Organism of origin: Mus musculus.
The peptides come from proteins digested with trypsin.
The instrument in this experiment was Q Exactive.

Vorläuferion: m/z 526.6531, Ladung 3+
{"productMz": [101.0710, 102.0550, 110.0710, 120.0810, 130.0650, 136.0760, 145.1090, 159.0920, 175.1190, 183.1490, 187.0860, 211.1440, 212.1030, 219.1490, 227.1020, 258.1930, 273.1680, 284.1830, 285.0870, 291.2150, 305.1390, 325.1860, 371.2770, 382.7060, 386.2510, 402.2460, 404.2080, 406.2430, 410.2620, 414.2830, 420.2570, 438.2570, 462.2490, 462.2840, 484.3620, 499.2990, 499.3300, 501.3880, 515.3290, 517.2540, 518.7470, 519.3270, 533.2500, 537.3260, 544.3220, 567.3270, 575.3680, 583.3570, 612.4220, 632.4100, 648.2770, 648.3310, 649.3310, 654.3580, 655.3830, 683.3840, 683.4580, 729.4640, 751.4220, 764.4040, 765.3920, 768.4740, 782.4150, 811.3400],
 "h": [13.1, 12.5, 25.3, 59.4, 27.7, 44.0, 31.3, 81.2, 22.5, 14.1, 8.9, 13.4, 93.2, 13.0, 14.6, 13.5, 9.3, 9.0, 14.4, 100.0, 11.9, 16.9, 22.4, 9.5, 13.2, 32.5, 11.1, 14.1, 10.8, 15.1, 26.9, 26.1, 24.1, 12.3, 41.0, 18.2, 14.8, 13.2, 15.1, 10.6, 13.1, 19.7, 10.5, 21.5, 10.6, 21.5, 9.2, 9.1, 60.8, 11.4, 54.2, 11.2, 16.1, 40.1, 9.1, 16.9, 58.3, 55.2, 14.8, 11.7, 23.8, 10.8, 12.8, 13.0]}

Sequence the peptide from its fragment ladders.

Charge 3+ and m/z 526.6531 put the neutral mass of the precursor at 1576.937 Da.

y-ion series, C-terminus onward, starting at 19.018 (water plus a proton):
y1 291.2150: +272.1972 = K(+144.10)
y2 420.2570: +129.0420 = E
y3 567.3270: +147.0700 = F
y4 654.3580: +87.0310 = S
y5 782.4150: +128.0570 = Q
Last y -> MH+ (whole peptide): 795.53 = an unassigned stretch

The b ladder begins at 1.007 (a proton) and is read from the N-terminus:
b1 258.1930: +257.1857 = L/I with the terminal +144.10
b2 371.2770: +113.0840 = L/I
b3 484.3620: +113.0850 = L/I
b4 612.4220: +128.0600 = Q
b5 683.4580: +71.0360 = A

Between the cleavages of b 683.4580 and y 782.4150, by the precursor mass: 113.08 = L/I

The peptide assignment is (+144.10)-LLLQAIQSFEK(+144.10), for which the calculated mass is 1576.943 Da. The steps do not tell L from I, so the letters chosen there are not shown by the ladders.

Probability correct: 99%
Fragment annotation: 291.22 is y1, 420.26 is y2, 567.33 is y3, 654.36 is y4, 782.42 is y5, 258.19 is b1, 371.28 is b2, 484.36 is b3, 612.42 is b4, 683.46 is b5, 402.25 is y2-H2O, 764.40 is y5-H2O, 765.39 is y5-NH3, 382.71 is y5-H2O^2+, 101.07 is imm Q, 102.06 is imm E, 120.08 is imm F, 145.11 is intact tag